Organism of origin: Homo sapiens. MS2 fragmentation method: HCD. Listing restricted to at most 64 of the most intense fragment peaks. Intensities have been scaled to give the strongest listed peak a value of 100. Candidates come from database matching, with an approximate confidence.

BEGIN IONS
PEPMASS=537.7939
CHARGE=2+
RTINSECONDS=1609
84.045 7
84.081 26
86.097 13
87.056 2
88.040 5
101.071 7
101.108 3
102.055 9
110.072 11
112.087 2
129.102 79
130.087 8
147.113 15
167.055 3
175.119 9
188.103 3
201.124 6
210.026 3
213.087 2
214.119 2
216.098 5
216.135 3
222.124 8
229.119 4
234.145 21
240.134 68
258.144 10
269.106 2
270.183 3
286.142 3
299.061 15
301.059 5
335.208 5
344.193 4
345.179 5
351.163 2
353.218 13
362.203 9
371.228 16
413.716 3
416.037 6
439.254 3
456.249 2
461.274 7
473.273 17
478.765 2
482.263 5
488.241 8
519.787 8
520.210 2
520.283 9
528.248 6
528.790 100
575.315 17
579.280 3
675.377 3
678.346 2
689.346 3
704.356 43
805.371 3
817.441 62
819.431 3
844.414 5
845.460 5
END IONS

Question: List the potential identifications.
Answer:
1. EKIENVQSK - 99%

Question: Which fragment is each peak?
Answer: 528.79: parent-H2O++; 129.10: y_1-H2O; 240.13: b_2-H2O; 817.44: y_7; 704.36: y_6; 84.08: K-NH3 immonium; 234.15: y_2; 575.32: y_5; 473.27: y_8++; 371.23: b_3; 147.11: y_1; 86.10: L/I immonium; 353.22: b_3-H2O; 258.14: b_2; 362.20: y_3; 102.06: a_1; 130.09: y_1-NH3; 461.27: y_4; 84.05: E-H2O immonium; 101.07: Q immonium; 345.18: y_3-NH3; 216.10: internal QS; 482.26: b_4-H2O; 344.19: y_3-H2O; 101.11: K immonium; 216.14: y_2-H2O; 188.10: internal QS-CO; 87.06: N immonium; 214.12: internal NV

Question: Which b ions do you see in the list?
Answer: b2 and b3.

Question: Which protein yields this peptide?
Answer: Protein furry homolog-like (FRYL, O94915), residues 2042 to 2050.